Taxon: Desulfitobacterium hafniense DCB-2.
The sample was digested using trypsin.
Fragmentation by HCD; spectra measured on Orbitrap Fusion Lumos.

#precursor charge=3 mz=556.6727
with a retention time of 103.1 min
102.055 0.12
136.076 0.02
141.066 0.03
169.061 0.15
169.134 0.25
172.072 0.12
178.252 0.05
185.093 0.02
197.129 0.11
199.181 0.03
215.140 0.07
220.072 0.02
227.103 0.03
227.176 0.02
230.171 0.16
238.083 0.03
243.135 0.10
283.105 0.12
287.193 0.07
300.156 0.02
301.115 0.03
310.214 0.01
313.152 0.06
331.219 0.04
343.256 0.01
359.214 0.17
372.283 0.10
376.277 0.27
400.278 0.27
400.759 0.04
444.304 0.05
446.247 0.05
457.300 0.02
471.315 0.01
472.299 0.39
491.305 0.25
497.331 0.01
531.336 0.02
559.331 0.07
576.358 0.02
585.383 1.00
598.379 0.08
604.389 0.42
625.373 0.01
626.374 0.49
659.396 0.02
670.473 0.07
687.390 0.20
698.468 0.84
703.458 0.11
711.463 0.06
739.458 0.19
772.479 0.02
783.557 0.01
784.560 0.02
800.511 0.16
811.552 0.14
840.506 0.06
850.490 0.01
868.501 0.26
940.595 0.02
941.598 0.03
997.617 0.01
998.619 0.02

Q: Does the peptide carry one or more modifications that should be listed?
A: Yes, the peptide is modified: a TMT 6/10/11-plex tag on the N-terminus and a TMT 6/10/11-plex tag on K11.

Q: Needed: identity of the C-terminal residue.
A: Lysine, K.

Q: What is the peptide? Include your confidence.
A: [TMT6plex]-GLPELEPVLDK[TMT6plex]
Confidence: 99%

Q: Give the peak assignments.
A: 102.06 is E immonium, 230.17 is cleaved tag, 287.19 is b1, 310.21 is PVL internal, 372.28 is a2, 376.28 is y1, 400.28 is b2, 400.76 is y5 2+, 491.31 is y2, 497.33 is b3, 598.38 is a4, 604.39 is y3, 626.37 is b4, 703.46 is y4, 711.46 is a5, 739.46 is b5, 800.51 is y5, 840.51 is a6, 850.49 is b6-H2O, 868.50 is b6